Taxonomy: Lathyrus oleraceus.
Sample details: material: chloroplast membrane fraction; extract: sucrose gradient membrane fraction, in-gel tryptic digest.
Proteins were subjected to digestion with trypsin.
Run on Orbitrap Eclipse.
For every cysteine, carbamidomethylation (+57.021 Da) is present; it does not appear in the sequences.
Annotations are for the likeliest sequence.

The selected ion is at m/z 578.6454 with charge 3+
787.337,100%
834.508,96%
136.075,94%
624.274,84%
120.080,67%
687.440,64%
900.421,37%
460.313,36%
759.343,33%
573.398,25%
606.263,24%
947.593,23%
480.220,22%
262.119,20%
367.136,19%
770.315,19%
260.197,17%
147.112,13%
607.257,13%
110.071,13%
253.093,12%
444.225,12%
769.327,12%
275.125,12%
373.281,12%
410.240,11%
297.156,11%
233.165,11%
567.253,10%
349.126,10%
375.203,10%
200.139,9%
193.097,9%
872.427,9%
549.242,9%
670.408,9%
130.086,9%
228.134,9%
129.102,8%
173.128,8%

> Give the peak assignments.
- y1, 147.112
- y2, 260.197
- y3, 373.281
- y4, 460.313
- y5, 573.398
- y6, 687.440
- y7, 834.508
- y8, 947.593
- b2, 253.093
- b3, 367.136
- b4, 480.220
- b5, 567.253
- b6, 624.274
- b7, 787.337
- b8, 900.421
- y1-H2O, 129.102
- y1-NH3, 130.086
- y6-NH3, 670.408
- b3-H2O, 349.126
- b5-H2O, 549.242
- b5-H2O++, 275.125
- b6-H2O, 606.263
- b7-H2O, 769.327
- b7-NH3, 770.315
- a7, 759.343
- a8, 872.427
- int. NL-CO, 200.139
- int. NL, 228.134
- int. FN, 262.119
- int. LFN, 375.203
- imm H, 110.071
- imm F, 120.080
- imm Y, 136.075

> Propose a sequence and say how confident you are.
1) HDNLSGYLFNISLLK: almost certain

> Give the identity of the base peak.
What appears at m/z 787.337 is b7, namely the first 7 residues (HDNLSGY), charge 1+.

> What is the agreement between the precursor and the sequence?
Using the theoretical m/z of 578.6455, one obtains an error of -0.3 ppm.